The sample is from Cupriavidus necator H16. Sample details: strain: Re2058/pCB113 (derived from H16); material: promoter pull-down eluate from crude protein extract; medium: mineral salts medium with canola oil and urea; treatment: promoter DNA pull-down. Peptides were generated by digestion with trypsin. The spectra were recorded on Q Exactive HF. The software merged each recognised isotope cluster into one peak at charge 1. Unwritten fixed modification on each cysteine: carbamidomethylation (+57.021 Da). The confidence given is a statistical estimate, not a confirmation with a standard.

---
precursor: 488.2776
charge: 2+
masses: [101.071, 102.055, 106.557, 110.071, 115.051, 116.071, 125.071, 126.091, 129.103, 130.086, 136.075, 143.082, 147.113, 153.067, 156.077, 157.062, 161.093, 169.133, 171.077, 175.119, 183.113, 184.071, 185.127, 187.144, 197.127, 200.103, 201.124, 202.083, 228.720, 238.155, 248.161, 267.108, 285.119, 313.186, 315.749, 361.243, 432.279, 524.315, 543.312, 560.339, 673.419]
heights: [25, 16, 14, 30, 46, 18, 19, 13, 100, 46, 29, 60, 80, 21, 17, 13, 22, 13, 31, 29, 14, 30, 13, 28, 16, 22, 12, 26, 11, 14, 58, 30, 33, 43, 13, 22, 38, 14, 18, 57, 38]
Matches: {"GGSTIQALTK": "99%"}
Modifications: none; Theoretical neutral mass: 974.5397 Da; Mass error: +1.0 ppm; Explained intensity: 58%; Cleavages seen: 8 of 9; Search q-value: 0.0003; Protein: Polyribonucleotide nucleotidyltransferase (pnp, Q0KCT4); Location: 574-583; Protein's organism: Cupriavidus necator; Measured neutral mass: 974.541 Da; Residues whose order the peaks leave open: none
Explained peaks: immonium Q = 101.07, b2 = 115.05, y1-H2O = 129.10, y1-NH3 = 130.09, y1 = 147.11, b3-H2O = 184.07, AL internal = 185.13, QA internal = 200.10, b3 = 202.08, y2 = 248.16, b4-H2O = 285.12, IQA internal = 313.19, y3 = 361.24, y4 = 432.28, y5-NH3 = 543.31, y5 = 560.34, y6 = 673.42